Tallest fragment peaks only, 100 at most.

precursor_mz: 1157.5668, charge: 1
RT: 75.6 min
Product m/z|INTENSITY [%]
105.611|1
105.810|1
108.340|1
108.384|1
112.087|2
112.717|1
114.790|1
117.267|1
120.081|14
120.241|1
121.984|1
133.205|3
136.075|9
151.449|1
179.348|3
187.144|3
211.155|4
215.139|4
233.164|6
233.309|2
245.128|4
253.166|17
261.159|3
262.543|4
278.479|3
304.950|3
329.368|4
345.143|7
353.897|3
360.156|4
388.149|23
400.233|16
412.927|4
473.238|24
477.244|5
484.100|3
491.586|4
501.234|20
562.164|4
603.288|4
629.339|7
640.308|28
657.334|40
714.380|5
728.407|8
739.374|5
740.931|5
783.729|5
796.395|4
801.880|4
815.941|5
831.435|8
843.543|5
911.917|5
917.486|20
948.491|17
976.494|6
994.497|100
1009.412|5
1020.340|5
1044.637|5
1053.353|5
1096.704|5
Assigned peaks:
| m/z | ion |
|---|---|
| 345.143 | y2 |
| 917.486 | y7 |
| 388.149 | b3 |
| 501.234 | b4 |
| 657.334 | b5 |
| 976.494 | b8 |
| 640.308 | b5-NH3 |
| 739.374 | b6-NH3 |
| 796.395 | b7-NH3 |
| 360.156 | a3 |
| 473.238 | a4 |
| 629.339 | a5 |
| 948.491 | a8 |
| 112.087 | imm R-NH3 |
| 120.081 | imm F |
| 136.075 | imm Y |
Proposed sequence: [-17.0265]-QEFIRVGYY (99%)
Mods: cyclisation to pyroglutamate on the N-terminus
Calculated mass: 1156.5553 Da
Precursor mass error: +3.6 ppm
Explained intensity: 44%
Observed mass: 1156.560 Da
Stretches of unproven order: Q1-E2, V6-G7

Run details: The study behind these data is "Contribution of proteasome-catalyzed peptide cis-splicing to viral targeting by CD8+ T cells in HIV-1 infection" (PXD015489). The sample analysed here came from Homo sapiens. Sample conditions: strain: C8166; material: T cell line cells; treatment: HIV-1 IIIB infection; extract: HLA class I-bound peptides (W6/32 immunoprecipitation). No protease digestion was performed before the peptides were measured. Instrument used: Orbitrap Fusion Lumos.